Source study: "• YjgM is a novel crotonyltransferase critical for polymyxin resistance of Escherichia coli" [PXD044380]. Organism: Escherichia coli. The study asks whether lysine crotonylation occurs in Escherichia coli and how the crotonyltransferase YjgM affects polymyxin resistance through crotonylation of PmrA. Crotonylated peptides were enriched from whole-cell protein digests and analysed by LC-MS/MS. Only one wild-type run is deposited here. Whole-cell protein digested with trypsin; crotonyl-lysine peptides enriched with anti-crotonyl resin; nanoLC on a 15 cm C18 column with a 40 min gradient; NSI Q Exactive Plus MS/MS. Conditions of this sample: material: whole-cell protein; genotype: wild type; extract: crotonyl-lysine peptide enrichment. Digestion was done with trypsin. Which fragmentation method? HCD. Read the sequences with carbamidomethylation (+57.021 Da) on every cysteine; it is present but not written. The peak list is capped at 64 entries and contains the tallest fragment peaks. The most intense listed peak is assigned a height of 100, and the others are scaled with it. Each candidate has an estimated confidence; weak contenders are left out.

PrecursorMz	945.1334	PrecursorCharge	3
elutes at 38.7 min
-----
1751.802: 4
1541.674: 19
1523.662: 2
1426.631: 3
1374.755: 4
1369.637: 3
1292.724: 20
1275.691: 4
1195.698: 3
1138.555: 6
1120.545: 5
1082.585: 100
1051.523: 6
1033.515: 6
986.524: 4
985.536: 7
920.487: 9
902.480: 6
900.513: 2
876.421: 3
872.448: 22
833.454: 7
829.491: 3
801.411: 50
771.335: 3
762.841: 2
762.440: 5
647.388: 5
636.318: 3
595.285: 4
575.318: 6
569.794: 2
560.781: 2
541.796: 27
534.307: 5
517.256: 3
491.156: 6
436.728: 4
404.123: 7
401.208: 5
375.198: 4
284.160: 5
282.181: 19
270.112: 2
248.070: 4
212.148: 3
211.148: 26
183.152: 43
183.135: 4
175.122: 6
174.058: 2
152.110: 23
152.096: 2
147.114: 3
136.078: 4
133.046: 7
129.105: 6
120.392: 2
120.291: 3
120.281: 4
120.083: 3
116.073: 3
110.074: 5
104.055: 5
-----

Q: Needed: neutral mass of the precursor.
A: Applying (m/z − 1.00728) × 3 yields 2832.378 Da.

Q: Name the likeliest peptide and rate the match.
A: SK[Crotonyl]IHLDASMSCAGDPIPLAPETVAER
Certainty: good
Lower-ranked matches: nothing close

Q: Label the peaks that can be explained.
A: 175.122 is y1; 375.198 is y3; 575.318 is y5; 801.411 is y7; 401.208 is y7^2+; 872.448 is y8; 436.728 is y8^2+; 985.536 is y9; 1082.585 is y10; 541.796 is y10^2+; 1292.724 is y12; 284.160 is b2; 534.307 is b4; 647.388 is b5; 833.454 is b7; 920.487 is b8; 1051.523 is b9; 1138.555 is b10; 1369.637 is b12; 1426.631 is b13; 1541.674 is b14; 771.335 is b14^2+; 1751.802 is b16; 876.421 is b16^2+; 1275.691 is y12-NH3; 902.480 is b8-H2O; 1033.515 is b9-H2O; 517.256 is b9-H2O^2+; 1120.545 is b10-H2O; 560.781 is b10-H2O^2+; 1523.662 is b14-H2O; 248.070 is SC internal; 282.181 is PLA internal; 404.123 is CAGD internal; 104.055 is immonium M; 110.074 is immonium H

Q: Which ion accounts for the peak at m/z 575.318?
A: m/z 575.318 is identified as y5, representing the last 5 residues (TVAER), charge 1+.

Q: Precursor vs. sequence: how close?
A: A theoretical m/z of 945.1335 puts the error at -0.1 ppm.

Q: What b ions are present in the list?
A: b2, b4, b5, b7, b8, b9, b10, b12, b13, b14 and b16.